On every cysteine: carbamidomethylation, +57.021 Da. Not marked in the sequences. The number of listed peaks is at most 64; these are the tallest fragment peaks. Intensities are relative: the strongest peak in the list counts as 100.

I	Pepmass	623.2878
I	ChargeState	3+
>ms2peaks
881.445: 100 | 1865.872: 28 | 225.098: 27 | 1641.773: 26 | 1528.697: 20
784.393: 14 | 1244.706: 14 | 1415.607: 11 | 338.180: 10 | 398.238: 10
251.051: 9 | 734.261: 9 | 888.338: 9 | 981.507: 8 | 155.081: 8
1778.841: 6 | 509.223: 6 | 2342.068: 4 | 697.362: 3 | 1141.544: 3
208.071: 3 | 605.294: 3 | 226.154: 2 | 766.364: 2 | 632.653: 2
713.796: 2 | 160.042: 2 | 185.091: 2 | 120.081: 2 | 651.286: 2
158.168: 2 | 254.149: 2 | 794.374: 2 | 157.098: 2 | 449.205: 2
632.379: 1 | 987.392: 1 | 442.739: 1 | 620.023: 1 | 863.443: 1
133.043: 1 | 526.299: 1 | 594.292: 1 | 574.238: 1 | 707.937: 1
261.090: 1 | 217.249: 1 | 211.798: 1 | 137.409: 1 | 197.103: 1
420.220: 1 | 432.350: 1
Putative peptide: MEEESGAPGVPSGNGAPGPK - 90%
Modifications: none
Chemical formula: C77H122N22O30S
Monoisotopic mass: 1866.8418 Da
Error: -0.1 ppm
Share of listed intensity explained: 41%
Cleavages seen: 8 of 19
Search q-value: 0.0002
Protein: Heterogeneous nuclear ribonucleoprotein M (HNRNPM, P52272)
Order taken from the database: M1-E2, E3-A7, P8-G9, G13-N14, G15-A16, P17-K20
Fragment annotation:
- y10, 881.445
- y9, 784.393
- y4, 398.238
- b7, 734.261
- b9, 888.338
- y8, 697.362
- y2-H2O, 226.154
- int PGV, 254.149
- y10-H2O, 863.443
- y6, 526.299
- b2, 261.090

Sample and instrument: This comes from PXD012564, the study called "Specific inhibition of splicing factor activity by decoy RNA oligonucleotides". The sample material stems from Homo sapiens. Sample details: strain: HEK293; material: nuclear extract; extract: biotinylated RNA oligonucleotide pull-down. Cleaved with trypsin. MS/MS acquired on Q Exactive. Processing: isotope clusters collapsed and converted to charge 1; other peaks left as measured.